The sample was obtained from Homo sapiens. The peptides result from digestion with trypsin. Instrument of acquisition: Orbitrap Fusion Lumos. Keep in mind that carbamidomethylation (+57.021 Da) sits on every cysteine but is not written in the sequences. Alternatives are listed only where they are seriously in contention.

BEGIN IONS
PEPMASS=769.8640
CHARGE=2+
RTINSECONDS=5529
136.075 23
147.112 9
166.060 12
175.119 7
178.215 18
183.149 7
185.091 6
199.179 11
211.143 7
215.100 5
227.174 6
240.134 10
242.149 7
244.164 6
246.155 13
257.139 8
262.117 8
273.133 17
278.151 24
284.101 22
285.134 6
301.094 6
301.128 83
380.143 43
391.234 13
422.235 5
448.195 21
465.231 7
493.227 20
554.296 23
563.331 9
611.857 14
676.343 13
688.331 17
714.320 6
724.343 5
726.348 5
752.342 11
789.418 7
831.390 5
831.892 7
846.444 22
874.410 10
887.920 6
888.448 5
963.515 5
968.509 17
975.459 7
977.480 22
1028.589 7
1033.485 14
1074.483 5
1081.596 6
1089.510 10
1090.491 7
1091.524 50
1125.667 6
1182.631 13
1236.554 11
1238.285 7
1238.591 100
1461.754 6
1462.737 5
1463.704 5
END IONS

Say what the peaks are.
y1 = 175.119, y2 = 246.155, y6 = 676.343, y7 = 789.418, y8 = 846.444, y9 = 977.480, y10 = 1091.524, y11 = 1238.591, y12++ = 688.331, b2 = 301.128, b3 = 448.195, a2 = 273.133, internal LL-CO = 199.179, internal LL = 227.174, internal HF-CO = 257.139, internal FN = 262.117, internal HF = 285.134, imm. Y = 136.075

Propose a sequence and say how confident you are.
YHFNMGLLMGEAR [almost certain]

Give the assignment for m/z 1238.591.
You are looking at y11 at m/z 1238.591, which corresponds to the last 11 residues (FNMGLLMGEAR), charge 1+.

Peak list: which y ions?
y1, y2, y6, y7, y8, y9, y10, y11 and y12.

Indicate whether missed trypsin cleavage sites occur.
Missed sites: 0.

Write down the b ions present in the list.
b2 and b3.